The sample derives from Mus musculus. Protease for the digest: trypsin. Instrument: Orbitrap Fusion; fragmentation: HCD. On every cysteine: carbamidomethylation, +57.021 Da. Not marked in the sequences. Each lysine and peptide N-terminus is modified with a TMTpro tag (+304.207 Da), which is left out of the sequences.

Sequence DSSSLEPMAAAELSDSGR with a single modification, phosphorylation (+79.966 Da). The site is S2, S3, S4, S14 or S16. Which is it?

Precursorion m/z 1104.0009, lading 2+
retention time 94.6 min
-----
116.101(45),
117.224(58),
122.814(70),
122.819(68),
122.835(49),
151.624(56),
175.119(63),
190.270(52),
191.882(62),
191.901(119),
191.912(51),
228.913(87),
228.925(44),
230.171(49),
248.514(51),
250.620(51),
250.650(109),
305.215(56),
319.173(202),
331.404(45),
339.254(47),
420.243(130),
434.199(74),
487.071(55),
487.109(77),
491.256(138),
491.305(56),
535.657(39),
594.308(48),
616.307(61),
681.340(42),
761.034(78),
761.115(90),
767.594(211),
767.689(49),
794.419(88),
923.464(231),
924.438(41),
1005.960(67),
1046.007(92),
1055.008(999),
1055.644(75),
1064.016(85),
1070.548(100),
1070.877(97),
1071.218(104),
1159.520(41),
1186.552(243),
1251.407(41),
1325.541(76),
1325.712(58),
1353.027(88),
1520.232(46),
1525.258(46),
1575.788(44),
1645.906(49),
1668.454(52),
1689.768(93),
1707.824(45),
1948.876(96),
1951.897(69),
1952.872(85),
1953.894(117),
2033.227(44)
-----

y3 at 319.173 and y4 at 434.199 can be explained by S14 but not by S16. Ion evidence (b4 at 681.340, b5 at 794.419 and b6 at 923.464) fits S14, not S4. b3 at 594.308, b5 at 794.419 and b6 at 923.464: consistent with S14, not with S3. Modified at S14: DSSSLEPMAAAELS(ph)DSGR.

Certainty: near certain
Peak identities:
y1: 175.119
y3: 319.173
y4: 434.199
b1: 420.243
b3: 594.308
b4: 681.340
b5: 794.419
b6: 923.464
y6-98: 616.307
y12-98: 1186.552
y17-98: 1689.768
prec-98^2: 1055.008
cleaved tag: 305.215